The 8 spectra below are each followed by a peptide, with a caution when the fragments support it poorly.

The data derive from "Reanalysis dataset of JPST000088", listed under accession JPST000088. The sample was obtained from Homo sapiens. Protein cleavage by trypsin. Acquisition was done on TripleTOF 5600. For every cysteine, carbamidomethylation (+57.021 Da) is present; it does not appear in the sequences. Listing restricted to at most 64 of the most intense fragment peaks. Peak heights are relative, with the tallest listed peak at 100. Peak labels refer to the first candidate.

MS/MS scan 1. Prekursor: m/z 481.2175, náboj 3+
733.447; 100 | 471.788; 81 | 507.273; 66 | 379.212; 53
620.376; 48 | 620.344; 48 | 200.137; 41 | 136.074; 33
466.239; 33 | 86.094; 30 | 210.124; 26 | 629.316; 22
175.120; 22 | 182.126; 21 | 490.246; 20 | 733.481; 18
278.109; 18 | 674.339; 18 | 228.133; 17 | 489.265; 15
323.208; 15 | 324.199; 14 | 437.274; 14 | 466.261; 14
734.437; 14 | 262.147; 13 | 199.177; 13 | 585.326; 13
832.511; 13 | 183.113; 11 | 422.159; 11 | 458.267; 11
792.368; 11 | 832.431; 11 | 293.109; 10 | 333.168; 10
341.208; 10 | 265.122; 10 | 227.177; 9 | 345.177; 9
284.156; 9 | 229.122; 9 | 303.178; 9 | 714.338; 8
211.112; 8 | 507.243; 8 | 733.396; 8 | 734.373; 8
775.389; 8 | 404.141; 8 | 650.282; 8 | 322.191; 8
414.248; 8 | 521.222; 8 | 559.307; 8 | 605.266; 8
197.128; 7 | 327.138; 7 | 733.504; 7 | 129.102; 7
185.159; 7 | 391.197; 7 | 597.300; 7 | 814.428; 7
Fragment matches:
imm Y: 136.074
y1: 175.120
a2: 265.122
b2: 293.109
y2: 303.178
b3-H2O: 404.141
b3: 422.159
y3: 466.239
b4: 521.222
y4: 629.316
y5: 792.368
Best hit: YEEVEYYYQR
Confidence in the match: almost certain, 99%

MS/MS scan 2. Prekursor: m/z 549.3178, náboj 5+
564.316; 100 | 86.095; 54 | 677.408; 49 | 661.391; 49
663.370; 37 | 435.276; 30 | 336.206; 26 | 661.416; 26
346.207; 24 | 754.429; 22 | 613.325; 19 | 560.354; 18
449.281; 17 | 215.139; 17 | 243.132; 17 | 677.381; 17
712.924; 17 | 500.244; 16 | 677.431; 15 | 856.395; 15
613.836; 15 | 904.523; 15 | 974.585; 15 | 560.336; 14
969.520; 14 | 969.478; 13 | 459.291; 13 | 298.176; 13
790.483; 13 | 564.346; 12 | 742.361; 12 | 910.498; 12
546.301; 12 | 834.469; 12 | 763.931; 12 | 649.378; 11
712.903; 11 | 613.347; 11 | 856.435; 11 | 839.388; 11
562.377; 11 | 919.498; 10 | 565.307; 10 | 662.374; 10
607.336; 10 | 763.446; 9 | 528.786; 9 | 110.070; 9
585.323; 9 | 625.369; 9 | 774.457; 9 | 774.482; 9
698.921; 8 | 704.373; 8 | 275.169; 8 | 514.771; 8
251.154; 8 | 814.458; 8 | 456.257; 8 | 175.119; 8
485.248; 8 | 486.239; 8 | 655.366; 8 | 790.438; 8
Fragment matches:
imm L/I: 86.095
imm H: 110.070
y2: 275.169
b3: 336.206
y3: 346.207
y8-H2O++: 435.276
b4: 449.281
y4: 459.291
b9++: 528.786
y5: 560.336
b5: 562.377
b10++: 585.323
b11++: 613.836
y6: 661.391
b12++: 663.370
b13++: 712.903
b14-H2O++: 754.429
y7: 774.482
b15-NH3++: 790.438
b16++: 834.469
b8: 919.498
y9: 974.585
Best hit: VVHLLNDQHLGVVTAATSLITTLAQK
Confidence in the match: almost certain, 99%

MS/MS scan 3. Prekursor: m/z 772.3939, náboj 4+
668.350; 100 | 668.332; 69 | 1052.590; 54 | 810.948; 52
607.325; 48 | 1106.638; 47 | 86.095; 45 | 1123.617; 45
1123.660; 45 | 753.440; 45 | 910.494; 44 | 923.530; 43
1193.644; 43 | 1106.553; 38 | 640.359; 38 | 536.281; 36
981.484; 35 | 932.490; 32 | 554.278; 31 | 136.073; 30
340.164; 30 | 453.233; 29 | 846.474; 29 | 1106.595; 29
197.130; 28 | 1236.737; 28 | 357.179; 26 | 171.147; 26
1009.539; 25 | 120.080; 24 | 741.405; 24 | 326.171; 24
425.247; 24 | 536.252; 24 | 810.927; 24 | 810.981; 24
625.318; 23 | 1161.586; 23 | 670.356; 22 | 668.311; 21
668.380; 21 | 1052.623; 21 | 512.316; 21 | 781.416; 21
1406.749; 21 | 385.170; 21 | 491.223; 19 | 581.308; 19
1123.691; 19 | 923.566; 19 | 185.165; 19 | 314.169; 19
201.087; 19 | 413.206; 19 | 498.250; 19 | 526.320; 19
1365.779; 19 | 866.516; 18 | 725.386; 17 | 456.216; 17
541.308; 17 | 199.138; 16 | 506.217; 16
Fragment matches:
imm L/I: 86.095
imm F: 120.080
a2: 171.147
b5: 512.316
b6: 640.359
y6: 668.332
y7: 781.416
y9: 1009.539
y10: 1106.595
y13: 1406.749
Best hit: VVAELQAGTCFINNYNVSPVELPFGGYK
Confidence in the match: highly likely, 90%

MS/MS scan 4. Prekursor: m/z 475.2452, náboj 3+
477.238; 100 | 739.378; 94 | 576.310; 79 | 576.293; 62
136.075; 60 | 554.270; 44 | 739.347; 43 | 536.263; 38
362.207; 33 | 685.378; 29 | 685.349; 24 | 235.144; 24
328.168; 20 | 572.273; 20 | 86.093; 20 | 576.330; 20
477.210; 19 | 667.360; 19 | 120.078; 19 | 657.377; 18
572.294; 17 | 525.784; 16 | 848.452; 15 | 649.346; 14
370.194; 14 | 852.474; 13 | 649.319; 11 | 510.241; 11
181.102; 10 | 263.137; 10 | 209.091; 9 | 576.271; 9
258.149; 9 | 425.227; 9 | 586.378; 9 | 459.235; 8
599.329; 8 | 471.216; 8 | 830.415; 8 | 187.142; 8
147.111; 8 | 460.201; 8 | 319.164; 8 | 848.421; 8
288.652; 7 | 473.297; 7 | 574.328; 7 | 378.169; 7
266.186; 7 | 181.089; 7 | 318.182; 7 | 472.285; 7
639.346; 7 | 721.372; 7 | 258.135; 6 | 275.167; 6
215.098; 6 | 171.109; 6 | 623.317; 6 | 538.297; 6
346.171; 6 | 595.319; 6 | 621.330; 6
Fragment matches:
imm L/I: 86.093
imm F: 120.078
imm Y: 136.075
y1: 147.111
b2-H2O: 209.091
int(YV-CO): 235.144
y2-NH3: 258.149
int(YV): 263.137
y2: 275.167
y5++: 288.652
a3: 346.171
y3: 362.207
y4-NH3: 460.201
b4: 471.216
y4: 477.238
y9++: 525.784
b5-H2O: 554.270
b5: 572.273
y5: 576.293
b6: 685.349
y6: 739.347
b7-H2O: 830.415
b7: 848.421
Best hit: EPFPTIYVDSQK
Confidence in the match: almost certain, 99%

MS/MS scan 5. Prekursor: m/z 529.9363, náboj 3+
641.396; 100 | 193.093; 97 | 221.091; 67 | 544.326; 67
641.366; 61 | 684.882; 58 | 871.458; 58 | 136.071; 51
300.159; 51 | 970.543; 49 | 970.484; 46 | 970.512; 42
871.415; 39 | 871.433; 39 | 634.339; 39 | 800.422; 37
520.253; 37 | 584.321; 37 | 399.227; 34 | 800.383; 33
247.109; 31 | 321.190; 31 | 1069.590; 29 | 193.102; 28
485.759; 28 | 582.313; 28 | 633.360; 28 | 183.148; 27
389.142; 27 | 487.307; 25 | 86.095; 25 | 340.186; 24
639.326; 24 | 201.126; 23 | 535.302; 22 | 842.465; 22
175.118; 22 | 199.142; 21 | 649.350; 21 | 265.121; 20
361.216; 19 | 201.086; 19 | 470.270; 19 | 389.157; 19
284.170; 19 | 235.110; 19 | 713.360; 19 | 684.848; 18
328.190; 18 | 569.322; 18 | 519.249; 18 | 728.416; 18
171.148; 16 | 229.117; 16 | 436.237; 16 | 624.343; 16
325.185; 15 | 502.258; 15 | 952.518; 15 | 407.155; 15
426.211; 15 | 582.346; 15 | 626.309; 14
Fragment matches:
imm L/I: 86.095
y1: 175.118
a2: 265.121
y6++: 321.190
int(NPI): 325.185
int(PIE): 340.186
b3-H2O: 389.142
b3: 407.155
y4-NH3: 470.270
y4: 487.307
y5: 544.326
y11-H2O++: 582.313
y6-NH3: 624.343
y12-H2O++: 639.326
y6: 641.366
y7: 728.416
Best hit: EYNPIENSPGNVVR
Confidence in the match: highly likely, 90%

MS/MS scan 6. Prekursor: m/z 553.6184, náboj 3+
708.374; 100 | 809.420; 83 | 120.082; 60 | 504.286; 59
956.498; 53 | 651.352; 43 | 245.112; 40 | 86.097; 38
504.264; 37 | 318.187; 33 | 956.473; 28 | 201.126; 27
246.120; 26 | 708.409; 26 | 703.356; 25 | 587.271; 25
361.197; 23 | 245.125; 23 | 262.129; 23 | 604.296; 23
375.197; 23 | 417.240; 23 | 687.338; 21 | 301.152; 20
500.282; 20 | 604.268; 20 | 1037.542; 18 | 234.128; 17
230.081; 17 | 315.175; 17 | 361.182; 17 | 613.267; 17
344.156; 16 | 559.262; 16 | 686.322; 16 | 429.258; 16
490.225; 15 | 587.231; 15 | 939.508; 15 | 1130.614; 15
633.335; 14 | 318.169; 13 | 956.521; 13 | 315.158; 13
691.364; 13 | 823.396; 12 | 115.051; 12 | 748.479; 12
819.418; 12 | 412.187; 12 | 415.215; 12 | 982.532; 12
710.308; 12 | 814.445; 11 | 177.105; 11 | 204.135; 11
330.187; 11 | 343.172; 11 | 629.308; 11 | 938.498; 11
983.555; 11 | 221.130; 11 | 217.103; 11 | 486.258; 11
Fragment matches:
imm L/I: 86.097
b2: 115.051
imm F: 120.082
y2: 204.135
b3: 230.081
y3-NH3: 301.152
y4: 417.240
y5-H2O: 486.258
y5: 504.286
b6: 604.268
y6-H2O: 633.335
y6: 651.352
b7-NH3: 686.322
b7: 703.356
y7: 708.374
y8: 809.420
y9: 956.473
y10-H2O: 1037.542
Best hit: GGDINFVFTGFSVNGK
Confidence in the match: almost certain, 99%

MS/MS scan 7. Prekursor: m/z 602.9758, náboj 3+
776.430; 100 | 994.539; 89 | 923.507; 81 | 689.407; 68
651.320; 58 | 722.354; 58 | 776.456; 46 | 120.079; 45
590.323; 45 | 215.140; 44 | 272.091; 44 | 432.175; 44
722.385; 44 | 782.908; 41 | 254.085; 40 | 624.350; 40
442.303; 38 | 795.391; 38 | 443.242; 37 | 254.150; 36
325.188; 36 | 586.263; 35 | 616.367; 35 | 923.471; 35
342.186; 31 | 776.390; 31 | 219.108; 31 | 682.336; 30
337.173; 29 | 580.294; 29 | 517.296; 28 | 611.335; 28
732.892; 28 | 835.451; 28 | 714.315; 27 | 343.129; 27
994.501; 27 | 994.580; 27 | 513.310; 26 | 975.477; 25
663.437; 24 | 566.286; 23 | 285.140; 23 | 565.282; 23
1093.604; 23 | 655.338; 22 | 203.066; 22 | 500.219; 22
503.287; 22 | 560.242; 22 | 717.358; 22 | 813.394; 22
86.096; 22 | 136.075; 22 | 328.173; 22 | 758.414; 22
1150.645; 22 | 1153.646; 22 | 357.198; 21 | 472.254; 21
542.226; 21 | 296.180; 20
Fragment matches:
imm L/I: 86.096
imm F: 120.079
b2: 203.066
b3-H2O: 272.091
b4-H2O: 343.129
b5: 432.175
b6-H2O: 542.226
b6: 560.242
y5: 590.323
y12++: 624.350
b8: 714.315
y7-H2O: 758.414
y7: 776.430
b9: 813.394
y8: 923.471
y9: 994.539
y10: 1093.604
y11: 1150.645
Best hit: DSSAAQPGVAFSVDNTIK
Confidence in the match: highly likely, 90%

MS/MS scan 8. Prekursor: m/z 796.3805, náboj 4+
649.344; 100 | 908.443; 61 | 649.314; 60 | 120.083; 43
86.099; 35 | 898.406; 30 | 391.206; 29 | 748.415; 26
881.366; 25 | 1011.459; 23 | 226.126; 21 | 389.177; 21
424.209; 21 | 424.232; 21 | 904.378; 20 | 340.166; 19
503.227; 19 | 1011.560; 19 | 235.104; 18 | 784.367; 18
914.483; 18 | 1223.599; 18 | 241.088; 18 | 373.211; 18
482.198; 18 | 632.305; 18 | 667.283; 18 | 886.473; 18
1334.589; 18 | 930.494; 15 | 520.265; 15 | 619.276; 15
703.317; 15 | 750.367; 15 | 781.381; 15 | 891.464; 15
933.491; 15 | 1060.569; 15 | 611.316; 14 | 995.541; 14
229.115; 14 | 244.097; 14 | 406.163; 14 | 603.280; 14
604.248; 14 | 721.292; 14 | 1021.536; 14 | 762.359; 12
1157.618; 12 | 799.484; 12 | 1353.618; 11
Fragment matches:
imm L/I: 86.099
imm F: 120.083
int(FEE): 406.163
int(PQYN): 503.227
b6-H2O: 603.280
y5-NH3: 632.305
b7: 784.367
b8-NH3: 881.366
b8: 898.406
y7: 908.443
b9: 1011.459
y11-H2O: 1334.589
Best hit: FGSSEIYNIVESFEEVEDSLCVPQYNK
Confidence in the match: about even, 60%
Also possible: anything else, about even, 40%